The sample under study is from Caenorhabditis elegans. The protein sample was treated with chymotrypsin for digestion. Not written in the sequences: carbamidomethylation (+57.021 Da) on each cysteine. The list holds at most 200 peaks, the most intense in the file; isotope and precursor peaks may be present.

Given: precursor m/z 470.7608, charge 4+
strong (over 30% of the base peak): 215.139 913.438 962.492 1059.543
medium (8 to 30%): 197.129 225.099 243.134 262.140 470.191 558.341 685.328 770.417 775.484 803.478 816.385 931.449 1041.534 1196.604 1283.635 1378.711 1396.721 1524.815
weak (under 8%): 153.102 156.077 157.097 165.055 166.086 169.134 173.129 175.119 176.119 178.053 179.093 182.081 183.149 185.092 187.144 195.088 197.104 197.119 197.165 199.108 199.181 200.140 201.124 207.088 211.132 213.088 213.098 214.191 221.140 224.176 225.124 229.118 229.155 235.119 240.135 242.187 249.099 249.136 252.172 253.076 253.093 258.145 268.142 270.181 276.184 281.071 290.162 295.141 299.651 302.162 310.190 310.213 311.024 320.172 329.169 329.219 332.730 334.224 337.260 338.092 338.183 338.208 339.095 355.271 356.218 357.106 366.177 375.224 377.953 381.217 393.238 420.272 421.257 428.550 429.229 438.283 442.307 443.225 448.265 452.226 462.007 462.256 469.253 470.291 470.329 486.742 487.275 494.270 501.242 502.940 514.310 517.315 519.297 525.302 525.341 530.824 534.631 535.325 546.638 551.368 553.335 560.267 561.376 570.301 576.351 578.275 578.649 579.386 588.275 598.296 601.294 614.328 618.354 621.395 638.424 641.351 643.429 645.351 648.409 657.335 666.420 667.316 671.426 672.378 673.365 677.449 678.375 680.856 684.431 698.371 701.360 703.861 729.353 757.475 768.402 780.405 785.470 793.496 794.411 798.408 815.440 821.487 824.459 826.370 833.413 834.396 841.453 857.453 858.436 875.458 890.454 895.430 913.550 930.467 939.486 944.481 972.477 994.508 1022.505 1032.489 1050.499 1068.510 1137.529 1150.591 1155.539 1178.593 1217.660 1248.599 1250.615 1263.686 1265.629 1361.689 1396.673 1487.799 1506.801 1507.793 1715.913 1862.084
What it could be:
1) ELIKISHPSQRESLDK (confidence 99%)
Error: -1.2 ppm; Share of listed intensity explained: 52%; Bond coverage: 12 of 15; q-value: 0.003; Protein's organism: Caenorhabditis elegans; Order not shown by the fragments: E1-L2, Q10-E12
Peak labels:
| m/z | ion |
|---|---|
| 262.140 | y2 |
| 375.224 | y3 |
| 462.256 | y4 |
| 875.458 | y7 |
| 962.492 | y8 |
| 1059.543 | y9 |
| 1196.604 | y10 |
| 1283.635 | y11 |
| 428.550 | y11³⁺ |
| 1396.721 | y12 |
| 1524.815 | y13 |
| 546.638 | y14³⁺ |
| 243.134 | b2 |
| 356.218 | b3 |
| 684.431 | b6 |
| 821.487 | b7 |
| 578.649 | b15³⁺ |
| 857.453 | y7-H2O |
| 858.436 | y7-NH3 |
| 429.229 | y7-H2O²⁺ |
| 944.481 | y8-H2O |
| 1041.534 | y9-H2O |
| 1178.593 | y10-H2O |
| 1265.629 | y11-H2O |
| 1378.711 | y12-H2O |
| 1506.801 | y13-H2O |
| 1507.793 | y13-NH3 |
| 225.124 | b2-H2O |
| 338.208 | b3-H2O |
| 579.386 | b5-H2O |
| 666.420 | b6-H2O |
| 803.478 | b7-H2O |
| 1487.799 | b13-H2O |
| 1715.913 | b15-H2O |
| 215.139 | a2 |
| 793.496 | a7 |
| 157.097 | PS-CO internal |
| 173.129 | IS-CO internal |
| 185.092 | PS internal |
| 197.104 | SH-CO internal |
| 201.124 | IS internal |
| 207.088 | SH-H2O internal |
| 214.191 | IK-CO internal |
| 225.099 | SH internal |
| 229.118 | LD internal |
| 235.119 | HP internal |
| 242.187 | IK internal |
| 320.172 | ISH-H2O internal |
| 329.219 | KIS internal |
| 338.183 | ISH internal |
| 355.271 | LIK internal |
| 469.253 | PSQR internal |
| 501.242 | SQRE internal |
| 598.296 | PSQRE internal |
| 685.328 | PSQRES internal |